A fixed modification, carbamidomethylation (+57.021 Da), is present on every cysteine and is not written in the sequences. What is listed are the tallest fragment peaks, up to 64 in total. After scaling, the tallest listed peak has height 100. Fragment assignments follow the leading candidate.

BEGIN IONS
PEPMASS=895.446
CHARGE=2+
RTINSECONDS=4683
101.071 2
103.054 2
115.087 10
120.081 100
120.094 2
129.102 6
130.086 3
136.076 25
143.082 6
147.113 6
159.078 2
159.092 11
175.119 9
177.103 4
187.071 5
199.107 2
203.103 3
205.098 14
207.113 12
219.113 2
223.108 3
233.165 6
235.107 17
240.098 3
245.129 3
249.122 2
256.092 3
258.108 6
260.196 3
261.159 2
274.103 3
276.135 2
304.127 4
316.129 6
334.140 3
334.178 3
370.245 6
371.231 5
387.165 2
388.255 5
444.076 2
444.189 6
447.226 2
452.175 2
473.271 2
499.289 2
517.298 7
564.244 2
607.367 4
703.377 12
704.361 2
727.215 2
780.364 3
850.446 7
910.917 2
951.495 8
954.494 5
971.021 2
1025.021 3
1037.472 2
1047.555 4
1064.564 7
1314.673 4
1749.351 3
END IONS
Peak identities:
mz,ion
120.081,imm F
136.076,imm Y
205.098,int FG
703.377,y_5
159.092,imm W
115.087,a_2
951.495,y_7
850.446,y_6
517.298,y_4
258.108,int EQ
316.129,int WE
147.113,y_1
143.082,b_2
444.189,int WEQ
129.102,y_1-H2O
370.245,y_3-H2O
371.231,y_3-NH3
388.255,y_3
187.071,int GE
177.103,int FG-CO
1047.555,y_8-NH3
1314.673,y_10
260.196,y_2
256.092,int GES-H2O
240.098,int EQ-H2O
334.140,int FGE
130.086,y_1-NH3
274.103,int GES
564.244,int TFWE
101.071,imm Q
249.122,int TF
276.135,int AFG
499.289,y_4-H2O
219.113,int AF
159.078,int GE-CO
Peptide: AAFGESYLTFWEQLK
Estimated probability: 0.99
Competing matches: none
Mods: none
Calculated monoisotopic mass: 1788.8723 Da
Bonds covered: 9 of 14
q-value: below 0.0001
Protein match: ABC transporter, substrate-binding protein, thiB family (FUT82_04110, A0A0B7GV61)
Order taken from the database: F3-E5, S6-L8

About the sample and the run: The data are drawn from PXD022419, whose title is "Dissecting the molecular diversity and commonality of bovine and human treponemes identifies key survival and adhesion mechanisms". Recorded for this sample: material: cell pellet. The digesting enzyme was trypsin. These spectra were measured on Q Exactive.